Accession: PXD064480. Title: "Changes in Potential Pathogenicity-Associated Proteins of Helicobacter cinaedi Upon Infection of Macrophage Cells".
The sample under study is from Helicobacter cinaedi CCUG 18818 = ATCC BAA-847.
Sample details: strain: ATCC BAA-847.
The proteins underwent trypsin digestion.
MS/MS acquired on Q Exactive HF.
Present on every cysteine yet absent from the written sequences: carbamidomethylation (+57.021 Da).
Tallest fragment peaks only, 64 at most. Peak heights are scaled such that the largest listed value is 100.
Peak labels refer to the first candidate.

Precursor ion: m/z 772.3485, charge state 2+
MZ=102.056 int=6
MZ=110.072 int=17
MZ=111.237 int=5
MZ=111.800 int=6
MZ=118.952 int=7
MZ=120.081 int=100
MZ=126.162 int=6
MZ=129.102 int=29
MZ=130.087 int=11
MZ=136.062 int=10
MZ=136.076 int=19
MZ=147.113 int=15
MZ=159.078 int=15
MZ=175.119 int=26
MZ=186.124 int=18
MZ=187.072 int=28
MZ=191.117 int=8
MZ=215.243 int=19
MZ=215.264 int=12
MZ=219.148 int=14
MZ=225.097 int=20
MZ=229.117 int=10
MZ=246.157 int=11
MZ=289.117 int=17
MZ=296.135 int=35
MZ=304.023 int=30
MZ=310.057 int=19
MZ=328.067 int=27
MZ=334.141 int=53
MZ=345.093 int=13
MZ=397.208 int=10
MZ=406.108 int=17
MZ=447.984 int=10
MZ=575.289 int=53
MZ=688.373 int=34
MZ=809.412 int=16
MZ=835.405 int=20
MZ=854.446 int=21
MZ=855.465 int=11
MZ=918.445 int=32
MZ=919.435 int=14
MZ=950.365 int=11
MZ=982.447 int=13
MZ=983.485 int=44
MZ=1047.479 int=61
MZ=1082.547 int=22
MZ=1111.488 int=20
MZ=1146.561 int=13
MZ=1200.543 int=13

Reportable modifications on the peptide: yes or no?
Yes, namely oxidation on M6 and oxidation on M7.

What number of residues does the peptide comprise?
Number of residues: 13.

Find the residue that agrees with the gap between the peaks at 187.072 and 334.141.
Measured gap 147.069 versus residue mass 147.068: a match to phenylalanine (F).

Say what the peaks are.
- immonium E, 102.06
- immonium F, 120.08
- a2, 159.08
- y1, 175.12
- b2, 187.07
- y2, 246.16
- b3, 334.14
- y5, 575.29
- y6, 688.37
- y7, 835.41
- y8-CH4SO, 918.45
- y8, 982.45
- y9, 1111.49
- y10-CH4SO, 1146.56

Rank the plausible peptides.
DAFVEM[Oxidation]M[Oxidation]LSQNAR
Match probability: 99%
Runners-up: none found

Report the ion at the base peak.
The peak at m/z 120.081 is the ion immonium F, which here means the immonium ion of phenylalanine.